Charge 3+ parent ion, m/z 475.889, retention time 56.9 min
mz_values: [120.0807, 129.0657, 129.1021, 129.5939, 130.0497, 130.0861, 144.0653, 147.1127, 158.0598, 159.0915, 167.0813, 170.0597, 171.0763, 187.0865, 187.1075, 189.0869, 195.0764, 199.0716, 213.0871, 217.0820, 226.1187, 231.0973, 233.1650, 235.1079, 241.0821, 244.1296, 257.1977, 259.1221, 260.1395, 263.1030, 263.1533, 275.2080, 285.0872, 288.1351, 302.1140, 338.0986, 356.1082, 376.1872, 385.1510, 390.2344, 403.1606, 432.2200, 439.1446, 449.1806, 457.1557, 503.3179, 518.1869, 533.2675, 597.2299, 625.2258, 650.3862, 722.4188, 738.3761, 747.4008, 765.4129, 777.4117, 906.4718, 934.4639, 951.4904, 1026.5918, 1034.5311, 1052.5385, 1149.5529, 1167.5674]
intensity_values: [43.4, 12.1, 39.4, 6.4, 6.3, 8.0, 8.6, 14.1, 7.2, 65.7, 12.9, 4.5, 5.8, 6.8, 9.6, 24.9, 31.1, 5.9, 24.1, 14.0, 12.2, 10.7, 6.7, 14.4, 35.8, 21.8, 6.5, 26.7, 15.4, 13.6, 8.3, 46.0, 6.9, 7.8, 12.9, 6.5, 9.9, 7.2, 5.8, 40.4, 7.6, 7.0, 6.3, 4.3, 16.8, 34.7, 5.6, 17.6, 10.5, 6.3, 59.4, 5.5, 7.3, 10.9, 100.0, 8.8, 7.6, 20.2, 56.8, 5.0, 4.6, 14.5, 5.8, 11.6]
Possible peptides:
* EEDTWDFIDKK [99%]
Modified residues: none | Chemical formula: C64H92N14O23 | Monoisotopic mass: 1424.6460 Da | Explained intensity: 76% | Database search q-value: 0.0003 | Residues the ladder does not order: none
Ions assigned: 147.1127 is y1 | 275.2080 is y2 | 390.2344 is y3 | 503.3179 is y4 | 650.3862 is y5 | 765.4129 is y6 | 951.4904 is y7 | 1052.5385 is y8 | 1167.5674 is y9 | 129.1021 is y1-18 | 130.0861 is y1-17 | 257.1977 is y2-18 | 129.5939 is y2-17^2 | 187.1075 is y3-17^2 | 747.4008 is y6-18 | 934.4639 is y7-17 | 1034.5311 is y8-18 | 1149.5529 is y9-18 | 241.0821 is b2-18 | 356.1082 is b3-18 | 457.1557 is b4-18 | 231.0973 is a2 | 189.0869 is internal-DT-28 | 199.0716 is internal-DT-18 | 217.0820 is internal-DT | 235.1079 is internal-DF-28 | 244.1296 is internal-DK | 260.1395 is internal-TW-28 | 263.1030 is internal-DF | 288.1351 is internal-TW | 302.1140 is internal-WD | 376.1872 is internal-DFI | 385.1510 is internal-DTW-18 | 403.1606 is internal-DTW | 449.1806 is internal-WDF | 518.1869 is internal-DTWD | 120.0807 is imm F | 159.0915 is imm W

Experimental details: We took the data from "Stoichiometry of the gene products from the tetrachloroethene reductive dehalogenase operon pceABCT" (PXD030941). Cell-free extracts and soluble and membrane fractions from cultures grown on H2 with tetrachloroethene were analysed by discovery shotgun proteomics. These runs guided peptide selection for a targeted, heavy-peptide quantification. The digest was prepared with trypsin. Tandem mass spectra were obtained on Orbitrap Exploris 480.